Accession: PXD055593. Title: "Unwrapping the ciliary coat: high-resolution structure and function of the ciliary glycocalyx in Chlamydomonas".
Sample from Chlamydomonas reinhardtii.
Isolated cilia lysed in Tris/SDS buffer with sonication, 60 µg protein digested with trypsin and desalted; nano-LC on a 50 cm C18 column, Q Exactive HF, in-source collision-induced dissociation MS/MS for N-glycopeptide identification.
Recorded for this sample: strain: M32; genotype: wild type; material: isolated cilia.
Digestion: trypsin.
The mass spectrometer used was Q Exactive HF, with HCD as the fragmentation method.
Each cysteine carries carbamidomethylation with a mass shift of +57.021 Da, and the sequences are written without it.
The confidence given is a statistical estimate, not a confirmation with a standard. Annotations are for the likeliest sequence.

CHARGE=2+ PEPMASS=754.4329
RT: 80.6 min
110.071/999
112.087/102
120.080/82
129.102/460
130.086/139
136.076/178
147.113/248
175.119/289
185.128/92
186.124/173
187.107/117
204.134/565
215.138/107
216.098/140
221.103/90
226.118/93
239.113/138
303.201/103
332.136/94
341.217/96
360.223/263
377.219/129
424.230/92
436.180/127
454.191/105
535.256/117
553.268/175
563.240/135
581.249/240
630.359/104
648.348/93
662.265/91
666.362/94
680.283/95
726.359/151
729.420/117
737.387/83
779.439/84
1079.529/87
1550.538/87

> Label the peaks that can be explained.
y_1 at 147.113; y_2 at 204.134; y_3 at 303.201; y_4 at 360.223; y_7 at 630.359; y_8 at 729.420; b_2 at 187.107; b_5 at 553.268; b_6 at 666.362; b_7 at 779.439; y_1-H2O at 129.102; y_1-NH3 at 130.086; y_2-H2O at 186.124; b_5-H2O at 535.256; b_6-H2O at 648.348; TL internal at 215.138; SQ internal at 216.098; HT-H2O internal at 221.103; HT internal at 239.113; immonium H at 110.071

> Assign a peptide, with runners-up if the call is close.
VSQHTLIVGNVGVGK (almost certain, 99%)

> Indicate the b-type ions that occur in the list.
b2, b5, b6 and b7.

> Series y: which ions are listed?
y1, y2, y3, y4, y7 and y8.